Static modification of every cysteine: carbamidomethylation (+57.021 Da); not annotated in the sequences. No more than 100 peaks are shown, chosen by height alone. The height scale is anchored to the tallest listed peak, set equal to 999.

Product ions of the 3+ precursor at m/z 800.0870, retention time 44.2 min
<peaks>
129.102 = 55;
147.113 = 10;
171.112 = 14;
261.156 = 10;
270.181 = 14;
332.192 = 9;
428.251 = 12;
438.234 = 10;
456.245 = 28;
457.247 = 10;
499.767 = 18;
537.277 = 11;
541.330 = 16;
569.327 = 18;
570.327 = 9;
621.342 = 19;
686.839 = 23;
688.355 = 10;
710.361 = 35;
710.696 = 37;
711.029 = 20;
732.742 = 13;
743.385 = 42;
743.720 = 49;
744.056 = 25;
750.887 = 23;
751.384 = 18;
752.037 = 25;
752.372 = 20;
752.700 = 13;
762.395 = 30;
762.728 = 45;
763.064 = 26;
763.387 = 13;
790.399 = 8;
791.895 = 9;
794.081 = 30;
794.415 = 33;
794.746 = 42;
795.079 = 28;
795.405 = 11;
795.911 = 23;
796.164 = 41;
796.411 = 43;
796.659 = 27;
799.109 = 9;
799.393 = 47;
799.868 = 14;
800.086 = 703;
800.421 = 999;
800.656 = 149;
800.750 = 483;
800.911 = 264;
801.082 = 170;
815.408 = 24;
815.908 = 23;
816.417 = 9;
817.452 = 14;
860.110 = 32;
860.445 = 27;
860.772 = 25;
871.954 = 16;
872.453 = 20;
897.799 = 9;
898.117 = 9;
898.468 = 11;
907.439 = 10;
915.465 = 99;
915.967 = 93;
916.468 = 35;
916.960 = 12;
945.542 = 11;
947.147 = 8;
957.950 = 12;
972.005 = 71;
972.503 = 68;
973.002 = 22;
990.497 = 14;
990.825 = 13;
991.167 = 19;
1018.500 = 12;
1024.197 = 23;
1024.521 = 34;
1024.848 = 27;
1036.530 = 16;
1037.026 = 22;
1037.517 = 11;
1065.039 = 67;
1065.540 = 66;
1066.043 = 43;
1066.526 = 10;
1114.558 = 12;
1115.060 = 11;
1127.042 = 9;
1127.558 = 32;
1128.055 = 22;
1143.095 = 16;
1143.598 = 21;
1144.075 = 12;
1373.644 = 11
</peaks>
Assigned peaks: 147.113: y1, 261.156: y2, 332.192: y3, 688.355: y6, 537.277: y9++, 686.839: y12++, 750.887: y13++, 815.408: y14++, 871.954: y15++, 915.465: y16++, 972.005: y17++, 1036.530: y18++, 1065.039: y19++, 710.361: y19+++, 1114.558: y20++, 743.385: y20+++, 1143.095: y21++, 762.395: y21+++, 171.112: b2, 270.181: b3, 456.245: b5, 569.327: b6, 791.895: b15++, 129.102: y1-H2O, 438.234: b5-H2O, 428.251: a5, 541.330: a6, 794.081: precursor-H2O+++, 800.086: precursor+++, 457.247: b5 13C, 570.327: b6 13C, 710.696: y19+++ 13C, 711.029: y19+++ 13C2, 743.720: y20+++ 13C, 744.056: y20+++ 13C2, 751.384: y13++ 13C, 762.728: y21+++ 13C, 763.064: y21+++ 13C2, 794.415: precursor-H2O+++ 13C, 794.746: precursor-H2O+++ 13C2, 795.079: precursor-H2O+++ 13C3, 800.421: precursor+++ 13C, 800.750: precursor+++ 13C2, 801.082: precursor+++ 13C3, 815.908: y14++ 13C, 872.453: y15++ 13C, 915.967: y16++ 13C, 916.468: y16++ 13C2, 972.503: y17++ 13C, 973.002: y17++ 13C2, 1037.026: y18++ 13C, 1065.540: y19++ 13C, 1066.043: y19++ 13C2, 1115.060: y20++ 13C, 1143.598: y21++ 13C
Candidate sequences:
#1 LGVGEISLEKPSDEQKQEVANK (high, 99%)
Chemical formula: C102H172N28O38 | Precursor mass error: +0.2 ppm | Share of listed intensity explained: 76% | Cleavages seen: 16 of 21 | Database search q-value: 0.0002 | Taxon: Schizosaccharomyces pombe | Measured neutral mass: 2397.239 Da

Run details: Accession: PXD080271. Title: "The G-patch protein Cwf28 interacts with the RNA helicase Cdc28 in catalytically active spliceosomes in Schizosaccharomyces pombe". organism=Schizosaccharomyces pombe. Sample conditions: strain: h- cwf28-TAP::KanMX4; genotype: Cwf28 C-terminally TAP-tagged; material: tandem affinity purification eluate from cells; treatment: bait: Cwf28-TAP; medium: YE + 5S, 32 °C; extract: tandem affinity purification, tryptic digest. Digest: trypsin. Which instrument and fragmentation? LTQ Orbitrap Elite and HCD.